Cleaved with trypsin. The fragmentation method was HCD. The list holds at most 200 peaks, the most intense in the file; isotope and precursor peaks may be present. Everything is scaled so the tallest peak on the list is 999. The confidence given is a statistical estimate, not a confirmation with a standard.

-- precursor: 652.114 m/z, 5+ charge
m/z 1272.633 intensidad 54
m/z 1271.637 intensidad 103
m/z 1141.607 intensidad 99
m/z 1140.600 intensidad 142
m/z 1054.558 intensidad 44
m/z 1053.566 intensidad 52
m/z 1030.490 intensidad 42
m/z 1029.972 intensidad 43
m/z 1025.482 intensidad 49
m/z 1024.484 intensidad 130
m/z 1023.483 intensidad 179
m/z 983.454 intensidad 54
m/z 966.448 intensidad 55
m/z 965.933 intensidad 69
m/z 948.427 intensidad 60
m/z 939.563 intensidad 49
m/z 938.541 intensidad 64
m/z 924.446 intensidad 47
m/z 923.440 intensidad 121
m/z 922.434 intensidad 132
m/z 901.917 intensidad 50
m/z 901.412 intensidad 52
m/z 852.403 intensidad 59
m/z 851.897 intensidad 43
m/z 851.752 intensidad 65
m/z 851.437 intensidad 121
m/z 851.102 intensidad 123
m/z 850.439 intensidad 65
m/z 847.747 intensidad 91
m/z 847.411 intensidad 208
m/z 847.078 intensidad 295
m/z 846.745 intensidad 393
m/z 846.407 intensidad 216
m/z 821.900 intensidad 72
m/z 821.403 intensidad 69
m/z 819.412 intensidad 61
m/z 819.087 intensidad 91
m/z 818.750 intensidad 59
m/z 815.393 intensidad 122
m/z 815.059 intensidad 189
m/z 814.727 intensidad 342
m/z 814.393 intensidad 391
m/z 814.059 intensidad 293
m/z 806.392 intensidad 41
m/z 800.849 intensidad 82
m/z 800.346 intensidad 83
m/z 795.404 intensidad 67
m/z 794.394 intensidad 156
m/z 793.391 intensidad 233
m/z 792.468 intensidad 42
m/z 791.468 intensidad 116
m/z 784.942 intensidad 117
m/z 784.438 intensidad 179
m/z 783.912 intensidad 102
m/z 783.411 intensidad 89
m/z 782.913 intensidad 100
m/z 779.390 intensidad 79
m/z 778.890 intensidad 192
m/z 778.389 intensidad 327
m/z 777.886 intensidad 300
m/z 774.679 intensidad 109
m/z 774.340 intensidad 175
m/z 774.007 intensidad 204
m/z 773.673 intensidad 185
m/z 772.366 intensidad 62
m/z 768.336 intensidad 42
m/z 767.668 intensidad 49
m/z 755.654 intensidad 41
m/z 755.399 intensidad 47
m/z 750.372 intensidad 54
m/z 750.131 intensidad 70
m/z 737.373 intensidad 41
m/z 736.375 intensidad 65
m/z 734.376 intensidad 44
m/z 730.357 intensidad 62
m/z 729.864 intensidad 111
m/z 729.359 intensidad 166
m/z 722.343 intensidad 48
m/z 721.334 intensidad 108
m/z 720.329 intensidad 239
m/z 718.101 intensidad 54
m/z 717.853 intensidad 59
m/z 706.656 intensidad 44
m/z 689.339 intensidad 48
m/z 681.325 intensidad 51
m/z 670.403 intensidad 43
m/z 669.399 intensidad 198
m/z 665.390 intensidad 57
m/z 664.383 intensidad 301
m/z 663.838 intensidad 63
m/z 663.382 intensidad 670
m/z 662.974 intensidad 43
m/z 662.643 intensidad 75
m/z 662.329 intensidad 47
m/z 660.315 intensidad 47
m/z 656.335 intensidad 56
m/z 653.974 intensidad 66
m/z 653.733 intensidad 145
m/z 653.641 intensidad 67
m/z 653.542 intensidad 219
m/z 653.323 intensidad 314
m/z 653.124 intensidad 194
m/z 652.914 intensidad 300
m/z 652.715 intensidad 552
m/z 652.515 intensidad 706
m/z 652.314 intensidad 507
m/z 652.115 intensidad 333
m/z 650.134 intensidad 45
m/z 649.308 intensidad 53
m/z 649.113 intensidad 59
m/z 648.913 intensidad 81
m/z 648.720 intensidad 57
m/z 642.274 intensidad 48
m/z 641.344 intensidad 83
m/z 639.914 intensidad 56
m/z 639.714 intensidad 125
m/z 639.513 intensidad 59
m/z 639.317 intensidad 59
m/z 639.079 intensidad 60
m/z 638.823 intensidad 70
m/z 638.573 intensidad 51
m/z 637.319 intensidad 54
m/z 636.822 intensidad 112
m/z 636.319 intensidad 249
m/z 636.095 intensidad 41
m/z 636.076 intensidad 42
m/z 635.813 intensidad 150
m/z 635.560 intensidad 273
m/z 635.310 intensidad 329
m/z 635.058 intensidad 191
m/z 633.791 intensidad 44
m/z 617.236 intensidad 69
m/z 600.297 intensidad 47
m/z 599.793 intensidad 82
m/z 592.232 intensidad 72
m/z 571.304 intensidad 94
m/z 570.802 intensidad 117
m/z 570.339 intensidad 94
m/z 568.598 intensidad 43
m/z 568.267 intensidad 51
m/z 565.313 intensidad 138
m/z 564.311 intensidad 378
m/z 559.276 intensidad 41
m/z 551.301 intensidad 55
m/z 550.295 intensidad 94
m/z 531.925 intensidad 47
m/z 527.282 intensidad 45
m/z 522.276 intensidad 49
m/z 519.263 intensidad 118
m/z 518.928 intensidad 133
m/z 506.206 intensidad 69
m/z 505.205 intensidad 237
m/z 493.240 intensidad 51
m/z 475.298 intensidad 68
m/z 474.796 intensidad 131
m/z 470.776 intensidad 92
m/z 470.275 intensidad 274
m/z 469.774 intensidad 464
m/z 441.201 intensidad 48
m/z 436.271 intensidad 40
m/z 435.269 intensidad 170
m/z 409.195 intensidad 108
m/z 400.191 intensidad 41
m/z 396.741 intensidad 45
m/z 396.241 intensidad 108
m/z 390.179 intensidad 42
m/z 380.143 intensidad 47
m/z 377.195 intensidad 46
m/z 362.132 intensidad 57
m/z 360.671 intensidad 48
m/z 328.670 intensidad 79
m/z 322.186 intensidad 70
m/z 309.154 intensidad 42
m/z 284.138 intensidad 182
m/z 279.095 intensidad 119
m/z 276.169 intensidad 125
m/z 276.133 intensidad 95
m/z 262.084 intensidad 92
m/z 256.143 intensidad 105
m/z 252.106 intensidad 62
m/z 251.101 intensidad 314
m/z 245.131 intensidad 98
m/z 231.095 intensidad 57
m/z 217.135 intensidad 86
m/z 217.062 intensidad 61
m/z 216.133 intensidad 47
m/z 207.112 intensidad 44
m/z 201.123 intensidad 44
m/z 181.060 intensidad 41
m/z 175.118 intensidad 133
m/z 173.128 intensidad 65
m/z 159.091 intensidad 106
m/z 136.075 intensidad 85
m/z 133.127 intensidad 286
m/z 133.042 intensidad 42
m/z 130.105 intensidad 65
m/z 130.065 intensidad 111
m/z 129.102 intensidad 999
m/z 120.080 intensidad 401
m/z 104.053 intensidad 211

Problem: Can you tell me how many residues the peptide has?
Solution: 27 residues.

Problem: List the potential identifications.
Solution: M[+15.9949]NKDSKPPGNLKEC[+57.0215]SPWMSDFKVEFLR (confidence 99%)

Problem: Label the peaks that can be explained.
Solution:
175.118	y1
435.269	y3
564.311	y4
663.382	y5
791.468	y6
396.241	y6++
938.541	y7
469.774	y7++
1053.566	y8
527.282	y8++
1140.600	y9
570.802	y9++
1271.637	y10
729.359	y11++
777.886	y12++
518.928	y12+++
821.403	y13++
901.412	y14++
965.933	y15++
814.059	y20+++
846.407	y21+++
262.084	b2
390.179	b3
505.205	b4
592.232	b5
720.329	b6
360.671	b6++
409.195	b7++
599.793	b11++
663.838	b12++
851.897	b15++
568.267	b15+++
662.643	b17+++
773.673	b20+++
656.335	b6-CH4SO
850.439	b8-CH4SO
639.317	precursor-CH4SO^5
652.115	precursor^5
216.133	internal SK
256.143	internal PW-CO
276.169	internal FK
284.138	internal PW
617.236	internal PWMSD
104.053	M immonium
120.080	F immonium
133.042	C(cam) immonium
159.091	W immonium
396.741	y6++ 13C
436.271	y3 13C
470.275	y7++ 13C
470.776	y7++ 13C2
506.206	b4 13C
519.263	y12+++ 13C
565.313	y4 13C
568.598	b15+++ 13C
571.304	y9++ 13C
600.297	b11++ 13C
639.513	precursor-CH4SO^5 13C
639.714	precursor-CH4SO^5 13C2
639.914	precursor-CH4SO^5 13C3
652.314	precursor^5 13C
652.515	precursor^5 13C2
652.715	precursor^5 13C3
662.974	b17+++ 13C
664.383	y5 13C
665.390	y5 13C2
721.334	b6 13C
722.343	b6 13C2
729.864	y11++ 13C
774.007	b20+++ 13C
774.340	b20+++ 13C2
774.679	b20+++ 13C3
778.389	y12++ 13C
778.890	y12++ 13C2
779.390	y12++ 13C3
792.468	y6 13C
814.393	y20+++ 13C
814.727	y20+++ 13C2
815.059	y20+++ 13C3
821.900	y13++ 13C
846.745	y21+++ 13C
847.078	y21+++ 13C2
847.411	y21+++ 13C3
852.403	b15++ 13C
901.917	y14++ 13C
1141.607	y9 13C
1272.633	y10 13C

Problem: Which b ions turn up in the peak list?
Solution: b2, b3, b4, b5, b6, b7, b11, b12, b15, b17 and b20.

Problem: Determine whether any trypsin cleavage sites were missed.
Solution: 3, namely after K3, K12 and K22.

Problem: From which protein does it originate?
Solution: DNA-dependent protein kinase catalytic subunit (PRKDC, P78527), residues 3670 to 3696.